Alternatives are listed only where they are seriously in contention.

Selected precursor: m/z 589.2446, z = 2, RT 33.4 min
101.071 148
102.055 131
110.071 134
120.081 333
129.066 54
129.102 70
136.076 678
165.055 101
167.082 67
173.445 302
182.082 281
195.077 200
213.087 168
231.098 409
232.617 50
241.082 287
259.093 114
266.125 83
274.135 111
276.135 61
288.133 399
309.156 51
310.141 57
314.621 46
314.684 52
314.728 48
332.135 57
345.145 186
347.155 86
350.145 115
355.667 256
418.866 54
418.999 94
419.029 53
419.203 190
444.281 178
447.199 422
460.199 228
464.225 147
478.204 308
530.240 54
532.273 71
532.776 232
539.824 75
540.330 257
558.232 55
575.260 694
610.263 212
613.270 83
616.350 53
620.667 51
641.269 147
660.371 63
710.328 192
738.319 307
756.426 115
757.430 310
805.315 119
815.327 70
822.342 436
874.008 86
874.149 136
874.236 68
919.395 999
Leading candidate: EEPPDHQYY
Reliability: 99%
Monoisotopic mass: 1176.4724 Da | Mass error: +1.9 ppm | Matched intensity: 55% | Cleavages seen: 5 of 8 | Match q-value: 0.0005 | Taxon: Homo sapiens | Observed mass: 1176.475 Da | Residues the ladder does not order: P4-D5, H6-Q7
Peak labels: 919.395: y7 | 575.260: PPDHQ internal | 136.076: immonium Y | 822.342: y6 | 447.199: PPDH internal | 231.098: a2 | 478.204: PDHQ internal | 738.319: PPDHQY internal | 241.082: b2-H2O | 182.082: y1 | 460.199: y7 2+ | 610.263: y4 | 345.145: y2 | 101.071: immonium Q | 641.269: PDHQY internal | 110.071: immonium H | 102.055: a1 | 805.315: y6-NH3 | 350.145: PDH internal | 259.093: b2 | 815.327: b7-H2O | 310.141: PPD internal

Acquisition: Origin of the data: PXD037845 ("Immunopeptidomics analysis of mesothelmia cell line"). The sample analysed here came from Homo sapiens. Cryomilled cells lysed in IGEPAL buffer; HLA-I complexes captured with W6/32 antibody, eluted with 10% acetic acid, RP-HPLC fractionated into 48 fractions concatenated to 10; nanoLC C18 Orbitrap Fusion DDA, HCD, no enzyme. Which protease was used? None; the peptides were measured undigested. The instrument used was Orbitrap Fusion.